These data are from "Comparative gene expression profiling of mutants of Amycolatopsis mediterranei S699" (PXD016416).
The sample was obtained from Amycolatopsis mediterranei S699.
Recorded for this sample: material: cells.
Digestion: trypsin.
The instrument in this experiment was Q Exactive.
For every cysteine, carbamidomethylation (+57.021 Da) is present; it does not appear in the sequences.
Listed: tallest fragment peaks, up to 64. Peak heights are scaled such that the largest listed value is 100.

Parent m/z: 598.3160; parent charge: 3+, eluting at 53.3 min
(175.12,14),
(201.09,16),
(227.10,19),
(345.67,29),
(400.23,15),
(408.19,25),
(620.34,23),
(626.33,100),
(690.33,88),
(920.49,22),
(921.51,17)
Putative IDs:
* VPFYLVAELAPEM(+15.99)AAR - uncertain
Annotation: 175.12 = y1 | 201.09 = int(AE) | 227.10 = int(PE) | 345.67 = y6++ | 400.23 = y4-CH4SO | 408.19 = int(PFY) | 620.34 = b5 | 626.33 = y6-CH4SO | 690.33 = y6